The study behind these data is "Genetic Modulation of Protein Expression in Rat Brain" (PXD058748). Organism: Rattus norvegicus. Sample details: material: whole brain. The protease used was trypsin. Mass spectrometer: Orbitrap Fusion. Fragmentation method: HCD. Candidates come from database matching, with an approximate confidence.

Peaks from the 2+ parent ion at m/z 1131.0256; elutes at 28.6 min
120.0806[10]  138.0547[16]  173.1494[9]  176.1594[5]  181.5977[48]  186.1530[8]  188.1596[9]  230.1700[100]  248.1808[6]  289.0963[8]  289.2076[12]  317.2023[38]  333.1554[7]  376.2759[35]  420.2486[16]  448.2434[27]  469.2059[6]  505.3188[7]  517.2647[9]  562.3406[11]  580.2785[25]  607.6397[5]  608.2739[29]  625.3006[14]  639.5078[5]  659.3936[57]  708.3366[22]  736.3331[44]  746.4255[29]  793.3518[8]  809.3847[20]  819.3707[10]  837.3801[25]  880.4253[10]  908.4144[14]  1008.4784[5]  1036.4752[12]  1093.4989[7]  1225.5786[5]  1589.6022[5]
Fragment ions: 230.1700 [cleaved tag] | 659.3936 [y4] | 736.3331 [b4] | 317.2023 [b1] | 376.2759 [y1] | 746.4255 [y5] | 608.2739 [b3] | 448.2434 [b2] | 837.3801 [b5] | 580.2785 [a3] | 708.3366 [a4] | 809.3847 [a5] | 420.2486 [a2] | 908.4144 [b6] | 289.2076 [a1] | 1036.4752 [b7] | 562.3406 [y3] | 120.0806 [immonium F] | 880.4253 [a6] | 819.3707 [b5-H2O] | 289.0963 [int(C(+57.02)Q)] | 333.1554 [int(QGF)] | 505.3188 [y2] | 1093.4989 [b8] | 1008.4784 [a7] | 1225.5786 [y9]
Peptide call: (+229.16)-SMC(+57.02)QTAQGFC(+57.02)DSPGEK(+229.16) - secure
Modifications: a TMT 6/10/11-plex tag on the N-terminus, carbamidomethylation on C3, carbamidomethylation on C10 and a TMT 6/10/11-plex tag on K16; Calculated monoisotopic mass: 2260.0328 Da; Backbone bonds with an ion: 13 of 15; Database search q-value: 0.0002; Taxon: Rattus norvegicus; Neutral mass: 2260.037 Da